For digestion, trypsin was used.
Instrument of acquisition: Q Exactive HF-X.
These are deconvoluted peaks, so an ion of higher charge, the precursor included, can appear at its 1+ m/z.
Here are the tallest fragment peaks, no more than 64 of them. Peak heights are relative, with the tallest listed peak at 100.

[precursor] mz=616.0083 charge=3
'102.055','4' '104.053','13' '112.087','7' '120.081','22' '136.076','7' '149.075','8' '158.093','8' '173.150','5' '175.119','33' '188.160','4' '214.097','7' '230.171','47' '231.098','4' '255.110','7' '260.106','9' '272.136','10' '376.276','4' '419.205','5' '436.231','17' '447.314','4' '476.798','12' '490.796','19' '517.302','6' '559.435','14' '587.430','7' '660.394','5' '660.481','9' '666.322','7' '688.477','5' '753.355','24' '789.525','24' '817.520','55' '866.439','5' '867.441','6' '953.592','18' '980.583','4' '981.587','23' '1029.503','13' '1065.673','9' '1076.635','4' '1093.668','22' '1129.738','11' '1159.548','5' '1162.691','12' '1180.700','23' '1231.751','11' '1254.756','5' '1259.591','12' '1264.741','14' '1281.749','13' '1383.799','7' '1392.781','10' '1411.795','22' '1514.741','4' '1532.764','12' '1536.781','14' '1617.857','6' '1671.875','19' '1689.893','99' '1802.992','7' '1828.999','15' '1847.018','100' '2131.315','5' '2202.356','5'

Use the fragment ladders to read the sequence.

The precursor ion (m/z 616.0083, charge 3+) has a neutral mass of 1845.003 Da.

Starting from water plus a proton (19.018), the y series reads from the C-terminus:
y1 175.119: +156.101 = R
y3 436.231: +261.112 = a gap that could be F + N
y5 666.322: +230.091 = a gap that could be E + T, or M + V
y6 753.355: +87.033 = S
y7 866.439: +113.084 = L/I
y8 1029.503: +163.064 = Y
y10 1259.591: +230.088 = a gap that could be E + T
MH+ minus the last y ion: 586.42 = K(+229.16) with the terminal +229.16

b ions in order from the N-terminus, measured from a proton (1.007):
b1 587.430: +586.423 = K(+229.16) with the terminal +229.16
b2 688.477: +101.047 = T
b3 817.520: +129.043 = E
b4 980.583: +163.063 = Y
b5 1093.668: +113.085 = L/I
b6 1180.700: +87.032 = S
b7 1281.749: +101.049 = T

From b 1281.749, y 436.231 and the neutral mass: 129.04 = E

Putting the steps together: (tmt)-K(tmt)TEYLSTE{261.112}R. This is not a full sequence. Any L could be I.

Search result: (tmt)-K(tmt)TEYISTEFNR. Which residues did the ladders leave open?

261.112 = FN (calculated 261.111)
Total: 1845.004 Da calculated, 1845.003 Da from the precursor.

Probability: 0.99
Explained peaks: imm E = 102.06, imm R-17 = 112.09, imm F = 120.08, imm Y = 136.08, y1-17 = 158.09, y1 = 175.12, cleaved tag = 230.17, int(TE) = 231.10, y2-17 = 272.14, y3-17 = 419.21, y3 = 436.23, b4^2+ = 490.80, a1 = 559.44, b1 = 587.43, a2 = 660.48, y5 = 666.32, b2 = 688.48, y6 = 753.36, a3 = 789.53, b3 = 817.52, y7 = 866.44, b4 = 980.58, y8 = 1029.50, a5 = 1065.67, b5-17 = 1076.64, b5 = 1093.67, b6-18 = 1162.69, b6 = 1180.70, y10 = 1259.59, b7 = 1281.75, b8-18 = 1392.78